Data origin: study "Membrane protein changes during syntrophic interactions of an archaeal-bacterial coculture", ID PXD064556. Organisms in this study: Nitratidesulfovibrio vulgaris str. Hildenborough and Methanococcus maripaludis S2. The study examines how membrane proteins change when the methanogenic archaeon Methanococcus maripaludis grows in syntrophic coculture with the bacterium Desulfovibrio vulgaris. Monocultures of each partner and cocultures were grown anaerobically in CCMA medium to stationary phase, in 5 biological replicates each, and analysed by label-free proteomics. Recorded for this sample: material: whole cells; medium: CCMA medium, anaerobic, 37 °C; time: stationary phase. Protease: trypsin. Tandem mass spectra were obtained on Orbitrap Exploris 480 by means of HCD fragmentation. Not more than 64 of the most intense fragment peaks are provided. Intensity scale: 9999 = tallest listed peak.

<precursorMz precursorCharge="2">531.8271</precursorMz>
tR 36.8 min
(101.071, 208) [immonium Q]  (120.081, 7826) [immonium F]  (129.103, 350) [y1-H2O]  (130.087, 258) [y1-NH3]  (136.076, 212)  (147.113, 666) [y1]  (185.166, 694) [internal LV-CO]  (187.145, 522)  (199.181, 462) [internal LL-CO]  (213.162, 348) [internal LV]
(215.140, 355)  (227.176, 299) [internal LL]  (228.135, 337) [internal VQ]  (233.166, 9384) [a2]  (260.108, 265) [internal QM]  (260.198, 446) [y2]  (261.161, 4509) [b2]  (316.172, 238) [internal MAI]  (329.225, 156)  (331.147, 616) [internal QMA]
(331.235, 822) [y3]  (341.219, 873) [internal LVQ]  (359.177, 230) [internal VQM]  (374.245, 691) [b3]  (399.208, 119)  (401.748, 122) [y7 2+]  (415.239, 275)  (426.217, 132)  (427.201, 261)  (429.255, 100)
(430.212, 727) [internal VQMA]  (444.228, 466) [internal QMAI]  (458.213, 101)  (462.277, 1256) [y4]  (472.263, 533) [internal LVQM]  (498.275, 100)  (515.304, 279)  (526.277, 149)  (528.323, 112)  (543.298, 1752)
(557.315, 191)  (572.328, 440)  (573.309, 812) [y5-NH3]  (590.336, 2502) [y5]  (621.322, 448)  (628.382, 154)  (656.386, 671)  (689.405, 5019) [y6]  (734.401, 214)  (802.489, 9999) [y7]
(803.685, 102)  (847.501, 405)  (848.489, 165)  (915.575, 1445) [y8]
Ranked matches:
  FLLVQMAIK, probability 99%
Modifications: none
Molecular formula: C51H87N11O11S
Monoisotopic mass: 1061.6307 Da
Precursor mass error: +8.4 ppm
Cleavages seen: 8 of 8
Protein's organism: Nitratidesulfovibrio vulgaris